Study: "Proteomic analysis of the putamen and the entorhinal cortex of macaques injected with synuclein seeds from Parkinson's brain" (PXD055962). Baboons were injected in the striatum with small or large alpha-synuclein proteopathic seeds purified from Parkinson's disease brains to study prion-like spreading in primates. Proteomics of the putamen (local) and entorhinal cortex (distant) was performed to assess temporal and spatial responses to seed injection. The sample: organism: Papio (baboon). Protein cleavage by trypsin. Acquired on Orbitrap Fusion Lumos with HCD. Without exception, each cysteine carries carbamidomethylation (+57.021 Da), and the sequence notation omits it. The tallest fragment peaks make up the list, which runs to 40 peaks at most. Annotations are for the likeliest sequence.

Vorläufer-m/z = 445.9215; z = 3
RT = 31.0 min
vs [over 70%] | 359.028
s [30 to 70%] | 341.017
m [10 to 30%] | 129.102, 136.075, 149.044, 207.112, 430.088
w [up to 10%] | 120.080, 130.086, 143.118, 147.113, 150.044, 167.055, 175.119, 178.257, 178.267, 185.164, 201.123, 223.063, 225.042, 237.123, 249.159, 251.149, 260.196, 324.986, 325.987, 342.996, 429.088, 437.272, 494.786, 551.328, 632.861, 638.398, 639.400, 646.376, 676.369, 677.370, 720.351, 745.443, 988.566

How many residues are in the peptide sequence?
Residue count: 11.

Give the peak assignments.
147.113 [y_1], 646.376 [y_5], 745.443 [y_6], 437.272 [y_7(2+)], 988.566 [y_8], 494.786 [y_8(2+)], 551.328 [y_9(2+)], 632.861 [y_10(2+)], 129.102 [y_1-H2O], 130.086 [y_1-NH3], 207.112 [a_2], 136.075 [immonium Y]

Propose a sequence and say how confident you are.
AYIDKVEELKK [high, 98%]

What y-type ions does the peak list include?
y1, y5, y6, y7, y8, y9 and y10.

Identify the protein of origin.
Acyl-CoA-binding protein (A0A2I3MQM2, Papio anubis), residues 133 to 143 (other genes whose proteins hold it: 5).